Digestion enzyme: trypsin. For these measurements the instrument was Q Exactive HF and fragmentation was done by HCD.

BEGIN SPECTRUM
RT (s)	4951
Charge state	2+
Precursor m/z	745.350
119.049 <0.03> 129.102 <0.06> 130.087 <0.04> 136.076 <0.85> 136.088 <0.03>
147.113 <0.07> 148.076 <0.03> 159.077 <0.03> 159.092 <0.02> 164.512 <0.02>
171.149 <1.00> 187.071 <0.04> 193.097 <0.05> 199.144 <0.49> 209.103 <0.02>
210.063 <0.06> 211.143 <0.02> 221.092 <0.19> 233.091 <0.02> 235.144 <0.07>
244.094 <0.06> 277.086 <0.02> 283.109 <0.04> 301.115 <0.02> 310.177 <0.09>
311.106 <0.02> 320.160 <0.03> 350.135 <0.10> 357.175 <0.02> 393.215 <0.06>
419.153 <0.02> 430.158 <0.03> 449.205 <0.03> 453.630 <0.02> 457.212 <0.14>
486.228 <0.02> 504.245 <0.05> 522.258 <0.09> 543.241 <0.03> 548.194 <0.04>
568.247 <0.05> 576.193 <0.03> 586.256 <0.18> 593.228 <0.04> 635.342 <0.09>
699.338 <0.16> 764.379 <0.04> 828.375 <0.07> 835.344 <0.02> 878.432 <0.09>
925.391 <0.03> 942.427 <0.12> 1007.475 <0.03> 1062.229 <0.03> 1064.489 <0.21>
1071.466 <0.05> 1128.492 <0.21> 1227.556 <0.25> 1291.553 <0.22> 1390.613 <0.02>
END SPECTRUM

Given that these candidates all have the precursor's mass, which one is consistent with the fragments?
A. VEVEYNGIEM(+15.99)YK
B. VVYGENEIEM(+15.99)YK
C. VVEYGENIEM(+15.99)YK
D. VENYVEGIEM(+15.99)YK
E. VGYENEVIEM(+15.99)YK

Answer: B
Matched b and y fragment ions: 6 for A, 12 for B, 9 for C, 6 for D and 8 for E.

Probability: 99%
Annotation:
y1-H2O: 129.102
y1-NH3: 130.087
Y immonium: 136.076
y1: 147.113
int. GE-CO: 159.077
a2: 171.149
int. GE: 187.071
int. YG-CO: 193.097
b2: 199.144
int. YG: 221.092
int. EN: 244.094
int. EM(+15.99): 277.086
int. M(+15.99)Y-CO: 283.109
int. GEN: 301.115
y2: 310.177
int. M(+15.99)Y: 311.106
int. VYG: 320.160
int. YGE: 350.135
int. NEI: 357.175
y3-CH4SO: 393.215
int. GENE: 430.158
int. VYGE: 449.205
y3: 457.212
y4-CH4SO: 522.258
y4-H2O: 568.247
y4: 586.256
y5-CH4SO: 635.342
y5: 699.338
y6-CH4SO: 764.379
y6: 828.375
y7-CH4SO: 878.432
y7-NH3: 925.391
y7: 942.427
y8-CH4SO: 1007.475
y9-CH4SO: 1064.489
y8: 1071.466
y9: 1128.492
y10-CH4SO: 1227.556
y10: 1291.553
y11: 1390.613